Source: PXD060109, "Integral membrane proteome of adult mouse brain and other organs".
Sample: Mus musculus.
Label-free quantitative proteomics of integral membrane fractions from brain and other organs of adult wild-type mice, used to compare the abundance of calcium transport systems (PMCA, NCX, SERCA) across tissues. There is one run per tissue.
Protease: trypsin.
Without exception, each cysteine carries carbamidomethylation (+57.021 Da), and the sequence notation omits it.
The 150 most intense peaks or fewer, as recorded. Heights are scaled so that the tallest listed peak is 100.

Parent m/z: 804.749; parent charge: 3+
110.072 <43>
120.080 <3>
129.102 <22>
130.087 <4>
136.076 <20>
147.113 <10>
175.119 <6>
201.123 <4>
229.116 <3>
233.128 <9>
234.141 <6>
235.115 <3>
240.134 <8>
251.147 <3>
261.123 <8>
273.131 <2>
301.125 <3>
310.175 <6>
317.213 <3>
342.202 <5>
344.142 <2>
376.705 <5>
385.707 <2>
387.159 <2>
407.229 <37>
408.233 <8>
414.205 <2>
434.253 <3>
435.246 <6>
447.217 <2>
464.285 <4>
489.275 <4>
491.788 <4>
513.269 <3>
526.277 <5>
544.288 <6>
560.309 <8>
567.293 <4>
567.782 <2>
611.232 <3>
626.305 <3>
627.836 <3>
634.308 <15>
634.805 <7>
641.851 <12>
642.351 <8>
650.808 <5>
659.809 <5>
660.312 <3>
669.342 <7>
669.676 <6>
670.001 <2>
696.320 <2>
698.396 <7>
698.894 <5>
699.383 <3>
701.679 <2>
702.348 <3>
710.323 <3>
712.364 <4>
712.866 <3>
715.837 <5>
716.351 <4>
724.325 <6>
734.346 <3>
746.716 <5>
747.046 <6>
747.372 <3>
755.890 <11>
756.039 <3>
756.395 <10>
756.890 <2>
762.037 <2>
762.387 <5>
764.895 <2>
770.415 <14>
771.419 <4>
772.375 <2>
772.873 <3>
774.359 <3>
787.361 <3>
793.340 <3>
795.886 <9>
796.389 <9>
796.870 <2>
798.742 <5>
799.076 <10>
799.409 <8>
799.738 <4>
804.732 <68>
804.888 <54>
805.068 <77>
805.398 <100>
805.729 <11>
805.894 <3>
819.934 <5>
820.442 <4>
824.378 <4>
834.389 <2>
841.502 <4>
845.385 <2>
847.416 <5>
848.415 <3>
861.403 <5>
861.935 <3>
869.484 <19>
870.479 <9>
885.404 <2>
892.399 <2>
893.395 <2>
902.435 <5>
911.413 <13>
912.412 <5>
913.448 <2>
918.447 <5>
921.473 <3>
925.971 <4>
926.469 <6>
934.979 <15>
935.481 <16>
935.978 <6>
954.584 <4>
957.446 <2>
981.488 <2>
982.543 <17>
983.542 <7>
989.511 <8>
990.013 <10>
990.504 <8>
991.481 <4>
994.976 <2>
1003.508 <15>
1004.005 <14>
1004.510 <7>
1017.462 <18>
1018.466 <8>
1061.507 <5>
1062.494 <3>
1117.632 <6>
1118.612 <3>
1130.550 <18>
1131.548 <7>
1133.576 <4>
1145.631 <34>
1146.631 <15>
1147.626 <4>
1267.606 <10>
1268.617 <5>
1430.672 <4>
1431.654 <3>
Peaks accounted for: imm(H) (110.072), b2-17^2 (120.080), y1-18 (129.102), y1-17 (130.087), imm(Y) (136.076), y1 (147.113), int PY-28 (233.128), int PY (261.123), y2 (310.175), b7-18^2 (376.705), b7^2 (385.707), y3 (407.229), y3+i (408.233), b8^2 (435.246), b9^2 (491.788), y4-18 (526.277), y4 (544.288), y10^2 (634.308), y10^2+i (634.805), b11^2 (641.851), b11^2+i (642.351), b12^2 (698.396), b12^2+i (698.894), b6 (699.383), y11^2 (715.837), b7 (770.415), b7+i (771.419), y12^2 (772.375), y12^2+i (772.873), prec-18^3 (798.742), prec-17^3 (799.076), prec-17^3+i (799.409), prec-17^3+2i (799.738), b14^2 (819.934), b14^2+i (820.442), b8 (869.484), y7-17 (885.404), y7 (902.435), b16-18^2 (925.971), b16-17^2 (926.469), b16^2 (934.979), b16^2+i (935.481), b16^2+2i (935.978), b17^2 (1003.508), b17^2+i (1004.005), b17^2+2i (1004.510), y8 (1017.462), y8+i (1018.466), a10 (1117.632), y9 (1130.550), y9+i (1131.548), b19^2 (1133.576), b10 (1145.631), b10+i (1146.631), b10+2i (1147.626), y10 (1267.606), y10+i (1268.617), y11 (1430.672)
ID: RVQEVSAVLYHLDQTEHPYK, probability 99%
Modifications: none
Molecular formula: C108H166N30O33
Calculated mass: 2411.2234 Da
Matched intensity: 45%
Bond coverage: 13 of 19
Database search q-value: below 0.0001
Organism: Mus musculus
Neutral mass: 2411.225 Da
Residues whose order the peaks leave open: R1-S6, T15-E16